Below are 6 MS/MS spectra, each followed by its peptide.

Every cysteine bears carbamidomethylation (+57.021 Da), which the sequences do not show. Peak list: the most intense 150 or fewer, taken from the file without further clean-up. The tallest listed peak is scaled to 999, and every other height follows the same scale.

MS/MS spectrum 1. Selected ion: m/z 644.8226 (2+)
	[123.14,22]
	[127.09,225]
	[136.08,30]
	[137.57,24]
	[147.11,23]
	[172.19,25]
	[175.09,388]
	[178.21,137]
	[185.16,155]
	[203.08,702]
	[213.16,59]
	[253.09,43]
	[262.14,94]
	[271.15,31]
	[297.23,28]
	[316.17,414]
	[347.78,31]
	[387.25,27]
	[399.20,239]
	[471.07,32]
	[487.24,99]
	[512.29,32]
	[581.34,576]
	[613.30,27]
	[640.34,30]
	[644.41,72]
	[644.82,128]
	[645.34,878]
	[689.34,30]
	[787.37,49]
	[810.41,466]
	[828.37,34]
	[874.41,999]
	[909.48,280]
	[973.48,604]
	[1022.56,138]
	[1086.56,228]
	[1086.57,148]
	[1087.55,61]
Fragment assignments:
147.11,y1
175.09,a2
185.16,internal LV-CO
203.08,b2
213.16,internal LV
253.09,internal HD
262.14,y2
316.17,b3
399.20,y3
487.24,y8^2+
512.29,y4
640.34,y5
644.82,precursor^2+
787.37,y6
810.41,y7-CH4SO
874.41,y7
909.48,y8-CH4SO
973.48,y8
1022.56,y9-CH4SO
1086.56,y9
Proposed peptide: AMLVSM[Oxidation]QLHDK
P(correct): 99%

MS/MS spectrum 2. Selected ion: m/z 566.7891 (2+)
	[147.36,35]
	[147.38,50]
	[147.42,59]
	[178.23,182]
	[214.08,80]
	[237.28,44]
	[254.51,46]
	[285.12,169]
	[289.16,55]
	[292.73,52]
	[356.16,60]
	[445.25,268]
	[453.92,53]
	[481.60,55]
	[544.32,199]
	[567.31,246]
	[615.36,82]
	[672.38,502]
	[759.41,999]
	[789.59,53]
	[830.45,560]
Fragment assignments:
214.08,b3-H2O
285.12,b4-H2O
289.16,y3
356.16,b5-H2O
445.25,y5
544.32,y6
615.36,y7
672.38,y8
759.41,y9
830.45,y10
Proposed peptide: GSSAASGAVGVGGR
P(correct): 99%

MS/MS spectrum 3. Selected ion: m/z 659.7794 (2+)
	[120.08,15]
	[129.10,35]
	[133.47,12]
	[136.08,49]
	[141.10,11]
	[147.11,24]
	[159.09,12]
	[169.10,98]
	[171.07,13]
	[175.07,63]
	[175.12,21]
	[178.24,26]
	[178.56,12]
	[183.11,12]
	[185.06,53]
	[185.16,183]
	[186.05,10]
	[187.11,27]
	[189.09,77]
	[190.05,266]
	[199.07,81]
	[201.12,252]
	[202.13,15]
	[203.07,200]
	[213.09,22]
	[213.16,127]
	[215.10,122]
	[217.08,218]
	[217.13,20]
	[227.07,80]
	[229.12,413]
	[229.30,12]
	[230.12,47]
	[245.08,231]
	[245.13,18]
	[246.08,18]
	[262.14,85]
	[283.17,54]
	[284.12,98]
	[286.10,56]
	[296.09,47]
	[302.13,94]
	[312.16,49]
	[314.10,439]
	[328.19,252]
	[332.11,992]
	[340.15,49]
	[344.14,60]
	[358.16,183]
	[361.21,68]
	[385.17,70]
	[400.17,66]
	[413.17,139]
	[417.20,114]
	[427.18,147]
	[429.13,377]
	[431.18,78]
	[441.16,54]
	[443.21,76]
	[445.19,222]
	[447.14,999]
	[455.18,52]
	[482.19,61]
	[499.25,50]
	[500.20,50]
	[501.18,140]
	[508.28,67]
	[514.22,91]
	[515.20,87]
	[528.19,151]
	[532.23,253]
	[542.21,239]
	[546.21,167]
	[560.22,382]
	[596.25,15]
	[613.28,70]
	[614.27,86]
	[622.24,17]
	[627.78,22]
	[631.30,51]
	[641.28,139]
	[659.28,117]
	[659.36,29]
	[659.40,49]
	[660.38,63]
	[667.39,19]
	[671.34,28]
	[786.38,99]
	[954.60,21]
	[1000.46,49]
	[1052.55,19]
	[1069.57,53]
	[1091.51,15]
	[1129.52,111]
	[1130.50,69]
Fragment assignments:
120.08,imm. F
129.10,y1-H2O
136.08,imm. Y
147.11,y1
190.05,b1
262.14,y2
361.21,y3
385.17,y6-NH3^2+
508.28,y4
627.78,precursor-CH4SO^2+
671.34,y5
786.38,y6
1000.46,y8
1129.52,y9
Proposed peptide: [Acetyl]-M[Oxidation]EDVDYFVDK
P(correct): 90%

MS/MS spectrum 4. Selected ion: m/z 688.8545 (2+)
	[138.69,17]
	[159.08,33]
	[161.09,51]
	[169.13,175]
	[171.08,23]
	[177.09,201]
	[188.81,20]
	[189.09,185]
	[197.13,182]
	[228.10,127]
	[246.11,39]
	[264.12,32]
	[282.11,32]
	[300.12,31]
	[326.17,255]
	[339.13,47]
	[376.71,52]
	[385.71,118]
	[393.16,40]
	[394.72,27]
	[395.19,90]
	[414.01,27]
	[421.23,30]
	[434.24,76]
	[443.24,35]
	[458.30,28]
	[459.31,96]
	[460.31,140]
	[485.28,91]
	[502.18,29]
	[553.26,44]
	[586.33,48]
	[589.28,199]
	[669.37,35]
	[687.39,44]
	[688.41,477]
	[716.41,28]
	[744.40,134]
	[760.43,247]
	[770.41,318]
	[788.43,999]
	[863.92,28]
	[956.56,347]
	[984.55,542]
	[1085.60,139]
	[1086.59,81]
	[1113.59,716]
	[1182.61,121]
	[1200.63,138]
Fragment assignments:
159.08,y2-H2O
161.09,internal ST-CO
169.13,internal PV-CO
171.08,internal ST-H2O
177.09,y2
189.09,internal ST
197.13,internal PV
246.11,y3-H2O
264.12,y3
326.17,internal PVE
385.71,b8-H2O^2+
393.16,y4
394.72,b8^2+
434.24,b9-H2O^2+
443.24,b9^2+
485.28,b5
586.33,b6
589.28,y6
669.37,b7-H2O
760.43,a8
770.41,b8-H2O
788.43,b8
956.56,a10
984.55,b10
1085.60,a11
1113.59,b11
1182.61,b12-H2O
1200.63,b12
Proposed peptide: ARSGITTTPVESTG
P(correct): 99%

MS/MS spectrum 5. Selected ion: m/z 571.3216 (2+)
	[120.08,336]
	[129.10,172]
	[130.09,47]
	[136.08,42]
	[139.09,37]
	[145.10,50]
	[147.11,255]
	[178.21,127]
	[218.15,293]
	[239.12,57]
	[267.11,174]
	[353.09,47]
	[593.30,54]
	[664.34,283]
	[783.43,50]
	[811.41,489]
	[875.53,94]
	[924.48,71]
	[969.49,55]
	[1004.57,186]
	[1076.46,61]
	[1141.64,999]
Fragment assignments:
120.08,imm. F
129.10,y1-H2O
130.09,y1-NH3
147.11,y1
218.15,y2
239.12,a2
267.11,b2
593.30,b5
664.34,b6
811.41,b7
875.53,y8
924.48,b8
1004.57,y9
1141.64,precursor
Proposed peptide: HENVLAFIAK
P(correct): 99%

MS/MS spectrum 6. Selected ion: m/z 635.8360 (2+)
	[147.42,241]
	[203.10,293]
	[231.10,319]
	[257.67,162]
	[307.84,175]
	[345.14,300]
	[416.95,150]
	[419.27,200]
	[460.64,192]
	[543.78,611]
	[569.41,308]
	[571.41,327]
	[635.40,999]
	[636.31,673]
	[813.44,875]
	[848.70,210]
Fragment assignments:
203.10,a2
231.10,b2
345.14,b3
813.44,y7
Proposed peptide: TENISSEHIIK
P(correct): 90%

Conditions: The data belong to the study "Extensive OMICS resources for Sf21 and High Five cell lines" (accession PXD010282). Organisms in this study: Spodoptera frugiperda and Trichoplusia ni. The digest was prepared with trypsin. Processing: isotope clusters collapsed and converted to charge 1; other peaks left as measured.